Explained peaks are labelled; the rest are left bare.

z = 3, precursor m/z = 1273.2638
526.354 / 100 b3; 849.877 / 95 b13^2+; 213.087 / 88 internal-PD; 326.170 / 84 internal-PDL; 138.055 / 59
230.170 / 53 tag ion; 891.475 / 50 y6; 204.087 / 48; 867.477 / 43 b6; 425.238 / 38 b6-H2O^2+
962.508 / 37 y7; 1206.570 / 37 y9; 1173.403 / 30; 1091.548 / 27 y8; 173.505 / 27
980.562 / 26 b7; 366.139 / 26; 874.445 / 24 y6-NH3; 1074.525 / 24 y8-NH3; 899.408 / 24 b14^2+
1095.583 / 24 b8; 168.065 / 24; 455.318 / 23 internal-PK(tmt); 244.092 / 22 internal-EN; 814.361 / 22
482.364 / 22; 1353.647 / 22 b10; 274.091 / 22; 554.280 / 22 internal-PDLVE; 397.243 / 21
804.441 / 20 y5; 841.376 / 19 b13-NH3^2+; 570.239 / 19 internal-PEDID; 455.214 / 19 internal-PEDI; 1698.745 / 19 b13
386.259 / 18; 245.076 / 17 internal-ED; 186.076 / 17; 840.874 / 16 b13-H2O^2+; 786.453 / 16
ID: APK(tmt)PEDIDEEDDDVPDLVENFDEASK(tmt)NEAN
Estimated probability: 85%
Could also be: nothing close
Formula: C156[13C]8H251N37[15N]2O65 | Theoretical neutral mass: 3816.7743 Da | Cleavages seen: 12 of 29 | Species: Homo sapiens | Residues the ladder does not order: A1-K3, P4-D6, P15-F21, K26-N30

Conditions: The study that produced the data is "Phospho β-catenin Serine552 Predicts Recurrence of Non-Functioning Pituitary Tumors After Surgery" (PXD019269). Source organism: Homo sapiens. Experimental condition: material: pituitary tumour tissue; clinical group: non-functioning pituitary tumour; extract: TiO2 phosphopeptide enrichment; tmt channels: non-invasive/non-recurrent (126), invasive (127, 129), recurrent (130); fraction: bRPLC fraction 12. Proteins were subjected to digestion with trypsin. Instrument used: LTQ Orbitrap. Fragmentation used: HCD.